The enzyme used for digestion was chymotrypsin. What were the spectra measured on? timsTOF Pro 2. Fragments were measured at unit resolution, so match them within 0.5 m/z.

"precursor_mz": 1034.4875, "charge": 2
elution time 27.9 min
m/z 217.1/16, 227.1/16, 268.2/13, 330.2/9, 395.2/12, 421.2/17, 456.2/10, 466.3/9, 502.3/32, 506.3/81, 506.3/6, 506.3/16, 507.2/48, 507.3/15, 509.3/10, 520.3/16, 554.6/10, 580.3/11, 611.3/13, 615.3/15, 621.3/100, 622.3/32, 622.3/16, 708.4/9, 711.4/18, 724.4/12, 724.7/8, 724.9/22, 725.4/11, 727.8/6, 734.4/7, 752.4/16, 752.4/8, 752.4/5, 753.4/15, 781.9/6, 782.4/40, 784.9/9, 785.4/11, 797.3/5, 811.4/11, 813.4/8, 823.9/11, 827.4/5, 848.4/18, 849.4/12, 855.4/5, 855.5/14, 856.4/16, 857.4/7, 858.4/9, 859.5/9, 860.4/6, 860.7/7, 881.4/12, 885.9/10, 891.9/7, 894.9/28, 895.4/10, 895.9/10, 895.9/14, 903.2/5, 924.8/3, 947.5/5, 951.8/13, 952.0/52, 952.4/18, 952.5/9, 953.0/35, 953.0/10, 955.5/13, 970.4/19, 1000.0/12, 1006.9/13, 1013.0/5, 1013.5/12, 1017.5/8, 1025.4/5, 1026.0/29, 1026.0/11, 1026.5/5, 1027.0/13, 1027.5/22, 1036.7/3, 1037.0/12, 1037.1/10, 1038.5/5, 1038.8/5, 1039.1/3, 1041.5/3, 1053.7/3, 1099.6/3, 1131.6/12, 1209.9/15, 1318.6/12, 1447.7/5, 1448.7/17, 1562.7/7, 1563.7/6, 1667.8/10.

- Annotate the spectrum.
  506.3 -> y4; 621.3 -> y5; 857.4 -> y7; 848.4 -> y14²⁺; 891.9 -> y15²⁺; 502.3 -> b5; 615.3 -> b6; 752.4 -> b7; 855.5 -> b8; 1447.7 -> b13; 1562.7 -> b14; 781.9 -> b14²⁺; 894.9 -> b16²⁺; 952.0 -> b17²⁺; 268.2 -> b3-H2O; 734.4 -> b7-H2O; 724.4 -> a7; 827.4 -> a8; 952.4 -> b9-H2O or y8-H2O; 970.4 -> y8 or b9; 1025.4 -> prec-H2O²⁺; 622.3 -> y5 isotope; 1563.7 -> b14 isotope

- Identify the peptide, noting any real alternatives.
  * ATLSELHCDKLHVDPENF [0.99]

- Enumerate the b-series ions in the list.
  b5, b6, b7, b8, b13, b14, b16 and b17.

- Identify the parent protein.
  Hemoglobin subunit beta (HBB, P68871), residues 87 to 104.

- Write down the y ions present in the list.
  y4, y5, y7, y14 and y15.